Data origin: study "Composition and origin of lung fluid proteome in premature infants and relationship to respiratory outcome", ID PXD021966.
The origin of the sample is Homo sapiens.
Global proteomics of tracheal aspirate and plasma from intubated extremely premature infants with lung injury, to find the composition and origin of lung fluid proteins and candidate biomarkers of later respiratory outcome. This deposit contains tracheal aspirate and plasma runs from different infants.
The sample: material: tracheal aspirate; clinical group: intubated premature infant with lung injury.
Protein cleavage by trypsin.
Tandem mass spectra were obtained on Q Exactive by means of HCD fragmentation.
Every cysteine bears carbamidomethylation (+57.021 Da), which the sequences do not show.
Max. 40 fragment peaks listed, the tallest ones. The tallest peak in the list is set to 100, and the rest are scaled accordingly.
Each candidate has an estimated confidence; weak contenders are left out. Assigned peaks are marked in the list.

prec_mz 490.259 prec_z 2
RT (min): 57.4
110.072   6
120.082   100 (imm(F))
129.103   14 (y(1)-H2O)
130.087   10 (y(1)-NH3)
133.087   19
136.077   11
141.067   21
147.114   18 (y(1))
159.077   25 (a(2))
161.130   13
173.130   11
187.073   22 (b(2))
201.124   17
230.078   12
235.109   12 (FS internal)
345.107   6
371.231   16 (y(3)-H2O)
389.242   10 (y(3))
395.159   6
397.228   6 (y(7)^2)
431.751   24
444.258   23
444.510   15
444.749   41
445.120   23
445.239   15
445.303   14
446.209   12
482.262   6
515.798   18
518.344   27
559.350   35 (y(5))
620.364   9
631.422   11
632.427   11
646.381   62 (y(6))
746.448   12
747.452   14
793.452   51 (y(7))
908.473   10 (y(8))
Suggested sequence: ADFSGLLEK
Estimated confidence: very strong
Could also be: none close
Elemental formula: C44H70N10O15; Calculated mass: 978.5022 Da; Share of listed intensity explained: 50%; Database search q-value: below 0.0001; Protein match: Alpha-fetoprotein (AFP, P02771); Species: Homo sapiens; Neutral mass: 978.503 Da; Residues whose order the peaks leave open: G5-L6, L7-E8